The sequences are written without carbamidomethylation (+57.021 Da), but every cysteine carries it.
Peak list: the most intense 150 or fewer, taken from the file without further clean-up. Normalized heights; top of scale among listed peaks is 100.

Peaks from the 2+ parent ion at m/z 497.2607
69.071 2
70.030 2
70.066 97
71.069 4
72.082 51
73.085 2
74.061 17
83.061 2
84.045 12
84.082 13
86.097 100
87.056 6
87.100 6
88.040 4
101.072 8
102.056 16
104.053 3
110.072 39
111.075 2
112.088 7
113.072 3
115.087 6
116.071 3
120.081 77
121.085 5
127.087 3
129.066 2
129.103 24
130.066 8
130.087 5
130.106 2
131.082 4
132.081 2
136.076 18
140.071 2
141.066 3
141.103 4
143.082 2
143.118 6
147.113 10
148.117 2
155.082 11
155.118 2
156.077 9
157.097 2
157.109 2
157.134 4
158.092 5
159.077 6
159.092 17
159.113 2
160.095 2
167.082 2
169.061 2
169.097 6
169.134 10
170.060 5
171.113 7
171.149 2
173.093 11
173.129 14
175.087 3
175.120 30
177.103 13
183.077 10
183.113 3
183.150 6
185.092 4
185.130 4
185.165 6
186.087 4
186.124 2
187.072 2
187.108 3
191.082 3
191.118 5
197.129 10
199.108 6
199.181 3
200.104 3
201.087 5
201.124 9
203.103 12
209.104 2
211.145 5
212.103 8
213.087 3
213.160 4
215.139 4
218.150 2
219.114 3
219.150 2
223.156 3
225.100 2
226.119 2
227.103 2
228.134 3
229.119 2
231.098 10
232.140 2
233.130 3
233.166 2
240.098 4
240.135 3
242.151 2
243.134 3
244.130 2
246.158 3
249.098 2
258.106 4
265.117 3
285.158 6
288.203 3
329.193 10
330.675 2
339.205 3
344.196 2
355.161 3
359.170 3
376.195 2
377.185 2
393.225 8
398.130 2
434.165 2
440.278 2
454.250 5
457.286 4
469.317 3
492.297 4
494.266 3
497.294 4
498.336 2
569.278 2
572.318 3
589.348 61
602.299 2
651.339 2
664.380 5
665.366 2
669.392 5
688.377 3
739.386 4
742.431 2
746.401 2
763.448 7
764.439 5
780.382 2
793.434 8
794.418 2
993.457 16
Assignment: EAGFPVFAR
Posterior probability: 99%
Other possibilities: none in contention
Modifications: none | Formula: C47H68N12O12 | Theoretical neutral mass: 992.5080 Da | Mass error: -1.1 ppm | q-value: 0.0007 | Measured neutral mass: 992.507 Da | Order not fixed by the main ion series: E1-A2
Identified fragments:
70.07: P immonium
71.07: P immonium iso1
72.08: V immonium
73.09: V immonium iso1
84.05: E-H2O immonium
102.06: a1
112.09: R-NH3 immonium
120.08: F immonium
121.09: F immonium iso1
157.11: y1-H2O
158.09: y1-NH3
173.09: a2
175.12: y1
183.08: b2-H2O
201.09: b2
240.10: b3-H2O
246.16: y2
258.11: b3
344.20: internal FPV
376.20: y3-NH3
393.23: y3
492.30: y4
572.32: y5-NH3
589.35: y5
793.43: y7

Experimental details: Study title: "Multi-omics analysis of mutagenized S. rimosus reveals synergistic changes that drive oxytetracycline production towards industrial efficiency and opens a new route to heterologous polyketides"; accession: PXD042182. The origin of the sample is Streptomyces rimosus subsp. rimosus. Conditions of this sample: material: cells. The digest was prepared with trypsin. Mass spectrometer: Q Exactive HF. Processing: isotope clusters collapsed and converted to charge 1; other peaks left as measured.